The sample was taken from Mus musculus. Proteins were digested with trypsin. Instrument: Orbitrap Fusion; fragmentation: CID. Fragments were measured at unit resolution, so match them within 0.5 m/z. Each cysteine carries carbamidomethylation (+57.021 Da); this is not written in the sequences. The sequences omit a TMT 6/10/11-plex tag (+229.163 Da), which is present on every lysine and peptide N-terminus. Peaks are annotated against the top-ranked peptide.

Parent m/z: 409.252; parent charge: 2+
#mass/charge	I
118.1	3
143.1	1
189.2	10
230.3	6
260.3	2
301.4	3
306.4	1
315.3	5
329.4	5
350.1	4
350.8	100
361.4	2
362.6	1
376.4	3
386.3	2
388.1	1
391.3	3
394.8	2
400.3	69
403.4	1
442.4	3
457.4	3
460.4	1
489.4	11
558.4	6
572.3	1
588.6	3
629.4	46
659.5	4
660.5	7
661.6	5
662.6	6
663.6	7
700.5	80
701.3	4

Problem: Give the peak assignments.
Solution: y1 = 118.1; y2 = 189.2; y3 = 260.3; y4 = 361.4; y6 = 489.4; b1 = 329.4; b2 = 386.3; b3 = 457.4; b4 = 558.4; b5 = 629.4; b6 = 700.5; a1 = 301.4; prec-H2O++ = 400.3; b6 iso1 = 701.3

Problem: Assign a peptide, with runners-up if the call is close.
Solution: VGATAAV
Estimated confidence: 99%
Could also be: none found

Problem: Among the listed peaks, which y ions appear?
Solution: y1, y2, y3, y4 and y6.

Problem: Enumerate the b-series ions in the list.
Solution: b1, b2, b3, b4, b5 and b6.

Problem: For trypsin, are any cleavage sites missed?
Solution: No missed sites.